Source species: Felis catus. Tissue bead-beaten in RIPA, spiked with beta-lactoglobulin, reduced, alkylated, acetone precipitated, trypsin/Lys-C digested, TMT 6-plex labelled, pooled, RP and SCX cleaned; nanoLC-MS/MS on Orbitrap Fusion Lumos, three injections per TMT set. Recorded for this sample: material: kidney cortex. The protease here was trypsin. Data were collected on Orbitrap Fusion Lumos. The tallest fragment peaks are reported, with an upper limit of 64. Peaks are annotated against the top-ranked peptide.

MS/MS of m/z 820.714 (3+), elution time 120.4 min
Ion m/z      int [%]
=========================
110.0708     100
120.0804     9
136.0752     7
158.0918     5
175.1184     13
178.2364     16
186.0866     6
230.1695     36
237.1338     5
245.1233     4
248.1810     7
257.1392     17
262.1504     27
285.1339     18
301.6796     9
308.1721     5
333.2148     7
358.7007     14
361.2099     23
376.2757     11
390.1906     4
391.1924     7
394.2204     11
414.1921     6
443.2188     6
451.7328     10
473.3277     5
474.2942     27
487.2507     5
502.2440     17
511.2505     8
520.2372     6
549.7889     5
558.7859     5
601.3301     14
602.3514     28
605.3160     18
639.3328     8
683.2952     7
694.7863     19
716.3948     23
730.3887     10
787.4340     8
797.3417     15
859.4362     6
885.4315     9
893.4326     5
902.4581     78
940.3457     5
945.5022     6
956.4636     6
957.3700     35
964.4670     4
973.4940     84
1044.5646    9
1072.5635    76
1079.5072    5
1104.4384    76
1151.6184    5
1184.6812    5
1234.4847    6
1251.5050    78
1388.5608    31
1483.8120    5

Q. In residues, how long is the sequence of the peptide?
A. It contains 18 residues.

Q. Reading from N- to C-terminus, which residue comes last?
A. It is arginine (R).

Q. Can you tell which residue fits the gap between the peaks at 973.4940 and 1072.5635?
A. With a residue mass of 99.0684, valine (V) matches the gap of 99.0695.

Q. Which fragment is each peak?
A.
y_1+ +R: 175.1184
y_2+ +S: 262.1504
y_3+ +E: 391.1924
y_4+ +E: 520.2372
y_5+ +Y: 683.2952
y_6+ +N: 797.3417
y_7+ +C[Carbamidomethyl]: 957.3700
y_8+ +F: 1104.4384
y_9+ +F: 1251.5050
y_10+ +H: 1388.5608
y_10++: 694.7863
b_1+ +[TMT6plex]-M: 361.2099
b_2+ +I: 474.2942
b_3+ +Q: 602.3514
b_4+ +N: 716.3948
b_5+ +A: 787.4340
b_6+ +D: 902.4581
b_7+ +A: 973.4940
b_8+ +V: 1072.5635
b_9++ +H: 605.3160
y_1-NH3+: 158.0918
y_2-NH3+: 245.1233
y_7-NH3+: 940.3457
y_9-NH3+: 1234.4847
b_6-NH3+: 885.4315
b_7-NH3+: 956.4636
a_1+: 333.2148
a_7+: 945.5022
a_8+: 1044.5646
internal-NA: 186.0866
internal-VH: 237.1338
internal-HF-CO: 257.1392
internal-HF: 285.1339
internal-AVH: 308.1721
imm(H): 110.0708
imm(F): 120.0804
imm(Y): 136.0752
intact tag: 230.1695

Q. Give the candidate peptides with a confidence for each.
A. [TMT6plex]-MIQNADAVHFFC[Carbamidomethyl]NYEESR
Match probability: 0.99
Could also be: -

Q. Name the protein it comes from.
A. 4-aminobutyrate aminotransferase, mitochondrial (ABAT, A0ABI7WPM3), residues 64 to 81.

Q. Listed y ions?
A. y1, y2, y3, y4, y5, y6, y7, y8, y9 and y10.

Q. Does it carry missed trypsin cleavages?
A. Zero.